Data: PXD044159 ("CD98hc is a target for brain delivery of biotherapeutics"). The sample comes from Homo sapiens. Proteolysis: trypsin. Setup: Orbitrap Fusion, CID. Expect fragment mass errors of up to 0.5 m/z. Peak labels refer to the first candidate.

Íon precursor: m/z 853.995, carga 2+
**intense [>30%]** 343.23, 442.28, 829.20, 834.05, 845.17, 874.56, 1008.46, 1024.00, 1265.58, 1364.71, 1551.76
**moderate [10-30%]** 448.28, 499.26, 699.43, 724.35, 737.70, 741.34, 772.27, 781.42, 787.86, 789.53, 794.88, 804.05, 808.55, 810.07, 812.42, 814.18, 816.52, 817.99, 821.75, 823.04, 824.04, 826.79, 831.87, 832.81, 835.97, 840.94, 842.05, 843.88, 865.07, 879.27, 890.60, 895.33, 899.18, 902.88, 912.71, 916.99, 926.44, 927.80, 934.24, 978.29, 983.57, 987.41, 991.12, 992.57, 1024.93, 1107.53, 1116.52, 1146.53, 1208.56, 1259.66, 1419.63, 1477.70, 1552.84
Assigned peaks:
724.35  y5
781.42  y6
895.33  y7
1008.46  y8
1107.53  y9
1208.56  y10
1265.58  y11
1364.71  y12
343.23  b1
442.28  b2
499.26  b3
699.43  b5
812.42  b6
926.44  b7
983.57  b8
1146.53  b9
1259.66  b10
1419.63  b11
448.28  y3 or y7++
845.17  parent-H2O++
Putative peptide: (+229.16)-LVGTVLNGYLC(+57.02)LR
Reliability: very strong
Other candidates: n/a
PTMs: a TMT 6/10/11-plex tag on the N-terminus and carbamidomethylation on C11; Elemental formula: C74[13C]4H132N19[15N]O20S; Calculated monoisotopic mass: 1705.9752 Da; Matched intensity: 42%; Bond coverage: 11 of 12; Protein match: E3 ubiquitin-protein ligase UBR4 (UBR4, Q5T4S7)